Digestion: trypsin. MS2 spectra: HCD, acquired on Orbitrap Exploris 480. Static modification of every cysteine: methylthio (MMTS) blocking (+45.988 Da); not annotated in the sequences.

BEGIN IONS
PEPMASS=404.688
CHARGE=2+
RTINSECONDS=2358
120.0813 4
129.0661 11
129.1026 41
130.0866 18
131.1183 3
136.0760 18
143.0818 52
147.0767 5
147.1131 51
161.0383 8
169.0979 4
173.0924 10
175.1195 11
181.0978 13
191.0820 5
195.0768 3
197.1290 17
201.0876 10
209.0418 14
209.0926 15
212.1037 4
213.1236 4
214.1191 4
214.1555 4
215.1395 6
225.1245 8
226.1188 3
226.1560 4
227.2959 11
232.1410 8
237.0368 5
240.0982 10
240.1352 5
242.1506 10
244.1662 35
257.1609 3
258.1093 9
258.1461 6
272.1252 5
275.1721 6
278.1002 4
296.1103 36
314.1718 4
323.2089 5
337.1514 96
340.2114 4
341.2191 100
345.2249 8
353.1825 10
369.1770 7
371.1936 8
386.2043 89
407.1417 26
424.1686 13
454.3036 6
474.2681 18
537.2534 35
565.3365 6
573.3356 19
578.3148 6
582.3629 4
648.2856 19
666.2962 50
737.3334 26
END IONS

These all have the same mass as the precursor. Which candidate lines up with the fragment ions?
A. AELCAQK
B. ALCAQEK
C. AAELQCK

The answer is C. Matches (b and y ions) = 6 for A, 3 for B and 8 for C.

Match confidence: 99%
Fragment matches: 129.1026 [y1-18], 130.0866 [y1-17], 143.0818 [b2], 147.1131 [y1], 272.1252 [b3], 278.1002 [y2-18], 296.1103 [y2], 314.1718 [internal AEL], 353.1825 [internal ELQ-18], 371.1936 [internal ELQ], 407.1417 [y3-17], 424.1686 [y3], 537.2534 [y4], 648.2856 [y5-18], 666.2962 [y5], 737.3334 [y6]